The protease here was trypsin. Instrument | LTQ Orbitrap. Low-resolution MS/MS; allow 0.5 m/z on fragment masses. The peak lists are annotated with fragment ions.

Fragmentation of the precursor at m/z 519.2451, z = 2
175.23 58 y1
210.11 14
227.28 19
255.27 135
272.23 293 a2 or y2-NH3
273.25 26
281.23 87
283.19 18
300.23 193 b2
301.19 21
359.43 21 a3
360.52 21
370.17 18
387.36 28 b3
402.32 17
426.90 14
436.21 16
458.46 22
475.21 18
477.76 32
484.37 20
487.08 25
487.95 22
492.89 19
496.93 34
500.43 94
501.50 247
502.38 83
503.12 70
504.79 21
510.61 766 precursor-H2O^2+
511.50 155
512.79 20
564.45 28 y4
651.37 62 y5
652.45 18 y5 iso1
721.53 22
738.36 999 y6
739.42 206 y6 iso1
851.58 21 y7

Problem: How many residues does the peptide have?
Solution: Residue count: 8.

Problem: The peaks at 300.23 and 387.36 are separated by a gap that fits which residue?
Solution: It works out to 87.13, which fits serine (S) (residue mass 87.03).

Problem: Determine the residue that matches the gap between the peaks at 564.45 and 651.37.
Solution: Taking the difference yields 86.92, in agreement with serine (S), residue mass 87.03.

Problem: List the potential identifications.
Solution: WISSQM(ox)NR (very high)

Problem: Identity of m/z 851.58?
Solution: The ion y7 gives the peak at m/z 851.58; it corresponds to the last 7 residues (ISSQMNR), charge 1+.

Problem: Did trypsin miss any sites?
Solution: Zero missed sites.